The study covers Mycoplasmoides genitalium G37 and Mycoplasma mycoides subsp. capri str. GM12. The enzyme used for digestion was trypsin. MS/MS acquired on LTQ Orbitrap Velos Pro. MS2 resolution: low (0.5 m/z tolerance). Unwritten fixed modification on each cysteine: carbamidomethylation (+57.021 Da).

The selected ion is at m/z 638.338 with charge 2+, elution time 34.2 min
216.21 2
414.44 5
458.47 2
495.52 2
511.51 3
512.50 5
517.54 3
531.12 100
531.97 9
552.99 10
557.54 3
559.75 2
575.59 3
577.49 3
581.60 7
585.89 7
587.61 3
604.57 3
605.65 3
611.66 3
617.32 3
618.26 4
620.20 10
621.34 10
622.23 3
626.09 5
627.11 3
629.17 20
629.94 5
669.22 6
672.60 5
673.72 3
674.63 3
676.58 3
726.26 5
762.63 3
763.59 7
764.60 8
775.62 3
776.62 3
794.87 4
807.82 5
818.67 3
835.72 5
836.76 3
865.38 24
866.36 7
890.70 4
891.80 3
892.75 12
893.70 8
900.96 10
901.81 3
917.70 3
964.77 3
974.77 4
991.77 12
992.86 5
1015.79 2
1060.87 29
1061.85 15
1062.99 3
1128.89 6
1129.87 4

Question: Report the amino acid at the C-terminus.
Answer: Arginine, R.

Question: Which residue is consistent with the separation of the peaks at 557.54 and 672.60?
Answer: Subtraction gives 115.06, which matches the residue mass of aspartate (D) (115.03).

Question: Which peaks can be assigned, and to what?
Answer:
216.21	b2
458.47	y4
531.12	y10(2+)
557.54	y5
604.57	b6
672.60	y6
673.72	y6+i
835.72	y7
836.76	y7+i
892.75	y8
893.70	y8+i
917.70	b9
1060.87	y10
1061.85	y10+i

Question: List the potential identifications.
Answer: TNPAGYDVVLAR (prob. 0.99)